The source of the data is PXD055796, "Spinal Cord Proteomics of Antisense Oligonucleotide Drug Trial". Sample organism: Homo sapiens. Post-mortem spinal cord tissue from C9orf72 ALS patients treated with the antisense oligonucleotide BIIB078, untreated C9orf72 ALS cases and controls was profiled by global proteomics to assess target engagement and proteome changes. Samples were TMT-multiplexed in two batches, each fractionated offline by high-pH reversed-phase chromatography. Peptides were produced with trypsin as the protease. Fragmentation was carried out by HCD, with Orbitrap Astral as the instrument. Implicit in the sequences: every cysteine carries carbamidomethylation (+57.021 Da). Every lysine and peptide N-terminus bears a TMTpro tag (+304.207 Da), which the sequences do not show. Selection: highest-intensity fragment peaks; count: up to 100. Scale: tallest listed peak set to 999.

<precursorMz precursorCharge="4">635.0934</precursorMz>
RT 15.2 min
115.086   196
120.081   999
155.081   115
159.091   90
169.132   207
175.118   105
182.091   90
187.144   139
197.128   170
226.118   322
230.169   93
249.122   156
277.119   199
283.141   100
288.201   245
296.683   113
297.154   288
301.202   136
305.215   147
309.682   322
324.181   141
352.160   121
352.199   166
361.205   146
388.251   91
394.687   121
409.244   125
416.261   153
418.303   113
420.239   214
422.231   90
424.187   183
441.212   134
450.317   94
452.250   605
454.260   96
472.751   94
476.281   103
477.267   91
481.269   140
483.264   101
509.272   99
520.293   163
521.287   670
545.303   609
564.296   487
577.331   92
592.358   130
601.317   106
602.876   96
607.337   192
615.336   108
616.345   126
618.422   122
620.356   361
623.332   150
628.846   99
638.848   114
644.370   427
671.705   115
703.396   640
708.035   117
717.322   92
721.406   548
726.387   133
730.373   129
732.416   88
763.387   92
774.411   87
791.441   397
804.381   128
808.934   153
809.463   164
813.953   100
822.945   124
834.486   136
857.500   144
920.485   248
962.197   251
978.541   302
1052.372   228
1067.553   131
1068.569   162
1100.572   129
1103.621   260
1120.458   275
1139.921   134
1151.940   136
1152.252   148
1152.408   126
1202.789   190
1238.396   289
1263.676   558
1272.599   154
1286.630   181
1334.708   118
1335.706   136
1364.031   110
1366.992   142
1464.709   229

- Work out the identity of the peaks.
  Imm-F (120.081) | b2 (521.287) | b4-H2O (703.396) | y4 (545.303) | y10 (1263.676) | b4 (721.406) | y5 (644.370) | y6 (791.441) | b3 (620.356) | b7 (978.541) | int. PQA (297.154) | y7 (920.485) | y2 (288.201) | b1 (420.239) | int. FEF (424.187) | y3 (416.261) | y14++ (808.934) | y10-H2O++ (623.332) | cleaved tag (305.215) | y11 iso1 (1335.706) | b5 (834.486) | y8 (1067.553) | a3 (592.358) | y11 (1334.708) | y1 (175.118) | int. GPQ (283.141) | y6-NH3 (774.411)

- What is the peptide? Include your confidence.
  DTVTISGPQAPVFEFVEQLR [99%]

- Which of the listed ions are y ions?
  y1, y2, y3, y4, y5, y6, y7, y8, y10, y11 and y14.

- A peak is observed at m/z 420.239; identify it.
  m/z 420.239 = b1; the first residue (D), charge 1+.

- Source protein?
  Fatty acid synthase (FASN, P49327), residues 647 to 666.